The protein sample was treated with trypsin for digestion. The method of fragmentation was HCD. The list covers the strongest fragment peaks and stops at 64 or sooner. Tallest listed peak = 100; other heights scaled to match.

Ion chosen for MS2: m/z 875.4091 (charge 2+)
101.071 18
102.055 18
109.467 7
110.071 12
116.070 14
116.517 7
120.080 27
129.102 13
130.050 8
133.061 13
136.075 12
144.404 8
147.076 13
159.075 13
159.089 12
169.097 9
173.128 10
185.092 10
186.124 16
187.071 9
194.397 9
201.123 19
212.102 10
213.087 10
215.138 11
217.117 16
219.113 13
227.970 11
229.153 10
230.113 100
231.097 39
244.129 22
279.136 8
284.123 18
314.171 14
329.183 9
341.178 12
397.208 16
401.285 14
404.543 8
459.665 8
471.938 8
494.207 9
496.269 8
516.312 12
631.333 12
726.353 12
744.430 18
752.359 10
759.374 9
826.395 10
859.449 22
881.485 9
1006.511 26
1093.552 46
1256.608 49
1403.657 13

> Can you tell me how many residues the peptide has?
Its length is 14 residues.

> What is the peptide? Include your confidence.
  FAQM[+15.9949]YSFDIDDIIR | almost certain

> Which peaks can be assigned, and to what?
{"401.285": "y3", "516.312": "y4", "631.333": "y5", "744.430": "y6", "859.449": "y7", "1006.511": "y8", "1093.552": "y9", "1256.608": "y10", "1403.657": "y11", "219.113": "b2", "494.207": "b4", "101.071": "imm(Q)", "120.080": "imm(F)", "136.075": "imm(Y)"}